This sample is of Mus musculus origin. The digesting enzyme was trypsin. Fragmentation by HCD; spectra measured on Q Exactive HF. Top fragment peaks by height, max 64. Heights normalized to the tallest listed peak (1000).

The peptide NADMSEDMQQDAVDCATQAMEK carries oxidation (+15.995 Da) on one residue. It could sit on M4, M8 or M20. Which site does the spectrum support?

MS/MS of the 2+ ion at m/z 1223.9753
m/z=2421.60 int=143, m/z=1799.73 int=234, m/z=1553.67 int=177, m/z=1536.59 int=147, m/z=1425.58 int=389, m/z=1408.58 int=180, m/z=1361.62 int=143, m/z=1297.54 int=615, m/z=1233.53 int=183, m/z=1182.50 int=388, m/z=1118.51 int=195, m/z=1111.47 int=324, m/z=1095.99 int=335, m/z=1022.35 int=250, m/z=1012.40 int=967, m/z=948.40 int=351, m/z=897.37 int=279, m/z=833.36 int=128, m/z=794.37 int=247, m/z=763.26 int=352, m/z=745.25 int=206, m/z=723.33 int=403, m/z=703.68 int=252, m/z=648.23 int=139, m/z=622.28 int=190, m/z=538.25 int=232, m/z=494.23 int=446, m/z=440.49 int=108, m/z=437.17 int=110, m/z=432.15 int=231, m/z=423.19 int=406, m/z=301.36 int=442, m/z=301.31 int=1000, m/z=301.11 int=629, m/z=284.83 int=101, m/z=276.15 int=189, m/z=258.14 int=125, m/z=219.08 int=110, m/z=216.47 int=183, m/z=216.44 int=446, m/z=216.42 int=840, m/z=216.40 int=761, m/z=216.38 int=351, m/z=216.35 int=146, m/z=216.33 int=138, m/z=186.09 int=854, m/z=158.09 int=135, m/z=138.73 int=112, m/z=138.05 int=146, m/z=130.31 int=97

ion(s): y4 at 494.23, y9 at 1012.40 and y12 at 1297.54 | fits: M20 | does not fit: M8. y4 at 494.23, y9 at 1012.40 and y12 at 1297.54 will fit M20 but will not fit M4. Site = M20; peptide = NADMSEDMQQDAVDCATQAM(ox)EK.

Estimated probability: 99%
Peak labels:
  158.09 a2
  186.09 b2
  219.08 MS internal
  258.14 y2-H2O
  276.15 y2
  301.11 b3
  423.19 y3
  432.15 b4
  494.23 y4
  622.28 y5
  648.23 b6
  723.33 y6
  745.25 b7-H2O
  763.26 b7
  794.37 y7
  897.37 y8
  948.40 y9-CH4SO
  1012.40 y9
  1022.35 b9
  1111.47 y10
  1118.51 y11-CH4SO
  1182.50 y11
  1233.53 y12-CH4SO
  1297.54 y12
  1408.58 y13-NH3
  1425.58 y13
  1553.67 y14
  1799.73 y16